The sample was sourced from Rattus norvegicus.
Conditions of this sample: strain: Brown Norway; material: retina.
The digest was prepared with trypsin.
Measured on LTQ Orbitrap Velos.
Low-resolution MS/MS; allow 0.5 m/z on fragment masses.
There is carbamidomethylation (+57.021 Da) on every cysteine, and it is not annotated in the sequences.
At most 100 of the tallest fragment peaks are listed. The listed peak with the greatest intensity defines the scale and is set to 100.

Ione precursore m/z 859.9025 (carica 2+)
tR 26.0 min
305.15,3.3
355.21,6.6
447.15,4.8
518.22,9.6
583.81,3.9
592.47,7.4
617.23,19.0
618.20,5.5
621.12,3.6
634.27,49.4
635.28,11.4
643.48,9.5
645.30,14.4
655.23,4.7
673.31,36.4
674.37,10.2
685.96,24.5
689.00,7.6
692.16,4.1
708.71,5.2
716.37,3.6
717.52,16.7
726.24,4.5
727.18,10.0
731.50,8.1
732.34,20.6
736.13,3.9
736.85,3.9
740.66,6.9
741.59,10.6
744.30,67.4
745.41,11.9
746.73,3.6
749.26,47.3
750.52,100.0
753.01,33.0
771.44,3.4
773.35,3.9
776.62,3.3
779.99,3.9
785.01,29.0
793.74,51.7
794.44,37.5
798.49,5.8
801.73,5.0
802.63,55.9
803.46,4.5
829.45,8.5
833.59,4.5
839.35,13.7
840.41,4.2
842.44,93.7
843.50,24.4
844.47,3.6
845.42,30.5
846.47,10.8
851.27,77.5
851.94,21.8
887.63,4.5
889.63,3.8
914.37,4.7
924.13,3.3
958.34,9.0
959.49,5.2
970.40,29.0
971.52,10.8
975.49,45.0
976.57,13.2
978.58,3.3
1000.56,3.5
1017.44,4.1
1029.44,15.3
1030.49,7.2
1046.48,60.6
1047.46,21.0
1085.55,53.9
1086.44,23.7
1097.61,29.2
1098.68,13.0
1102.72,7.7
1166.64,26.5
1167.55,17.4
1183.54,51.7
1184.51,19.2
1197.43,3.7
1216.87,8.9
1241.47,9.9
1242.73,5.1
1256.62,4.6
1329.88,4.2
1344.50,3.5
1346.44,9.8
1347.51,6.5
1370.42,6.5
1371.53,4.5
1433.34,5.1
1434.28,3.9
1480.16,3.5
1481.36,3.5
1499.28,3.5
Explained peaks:
* 355.21 = b4-18
* 518.22 = b5-18
* 617.23 = y5-17
* 618.20 = y5-17 13C
* 634.27 = y5
* 635.28 = y5 13C
* 645.30 = a6
* 655.23 = b6-18
* 673.31 = b6
* 674.37 = b6 13C
* 685.96 = b12^2+
* 717.52 = y12^2+
* 726.24 = b7-18
* 732.34 = y6-17
* 744.30 = b7
* 745.41 = b7 13C
* 749.26 = y6
* 750.52 = b13^2+
* 753.01 = y13^2+
* 802.63 = y14^2+
* 839.35 = b8-18
* 840.41 = b8-18 13C
* 851.27 = parent-18^2+
* 958.34 = y8-17
* 959.49 = y8-17 13C
* 970.40 = b9
* 971.52 = b9 13C
* 975.49 = y8
* 976.57 = y8 13C
* 1029.44 = y9-17
* 1030.49 = y9-17 13C
* 1046.48 = y9
* 1047.46 = y9 13C
* 1085.55 = b10
* 1086.44 = b10 13C
* 1183.54 = y10
* 1184.51 = y10 13C
* 1241.47 = b11
Peptide matches:
1. DVASYHALLDREESN	secure
Calculated mass: 1717.7907 Da | Precursor error: -0.2 ppm | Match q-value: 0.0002 | Measured neutral mass: 1717.790 Da